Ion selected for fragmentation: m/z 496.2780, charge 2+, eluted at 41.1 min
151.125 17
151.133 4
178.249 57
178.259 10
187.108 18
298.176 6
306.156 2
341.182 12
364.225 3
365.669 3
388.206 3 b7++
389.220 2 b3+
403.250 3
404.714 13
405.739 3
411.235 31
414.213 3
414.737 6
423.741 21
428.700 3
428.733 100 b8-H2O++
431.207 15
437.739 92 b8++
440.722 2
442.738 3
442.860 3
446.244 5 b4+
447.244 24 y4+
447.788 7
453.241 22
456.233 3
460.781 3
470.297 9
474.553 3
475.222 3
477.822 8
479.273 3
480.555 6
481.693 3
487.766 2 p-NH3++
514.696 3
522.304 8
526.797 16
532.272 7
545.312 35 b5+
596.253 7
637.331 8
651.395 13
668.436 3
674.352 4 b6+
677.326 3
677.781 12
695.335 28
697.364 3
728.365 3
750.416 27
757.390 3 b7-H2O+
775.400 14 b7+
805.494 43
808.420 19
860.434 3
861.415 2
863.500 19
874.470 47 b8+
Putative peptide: KLM(ox)GVETVV - 99%
Chemical formula: C43H78N10O14S; Mass error: -0.5 ppm; Intensity explained: 38%; From protein: Dual specificity protein phosphatase 10 (DUSP10, Q9Y6W6); Taxon: Homo sapiens; Residues the ladder does not order: K1-M3
Probable second peptide in the scan: KLLDVVHPA, 2+, precursor 496.30. Ions: y2+ 187.108, b4+ 470.297, y5+ 522.304, y6+ 637.331, b6+ 668.436, y7+ 750.416, b7+ 805.494, y8+ 863.500

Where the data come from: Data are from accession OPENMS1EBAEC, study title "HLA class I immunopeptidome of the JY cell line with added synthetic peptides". Sample from Homo sapiens. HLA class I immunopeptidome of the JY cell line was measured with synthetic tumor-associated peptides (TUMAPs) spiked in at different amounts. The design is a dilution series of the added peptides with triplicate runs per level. Sample details: strain: JY cell line. Measurement was carried out with no protease digestion. The experiment used CID for fragmentation.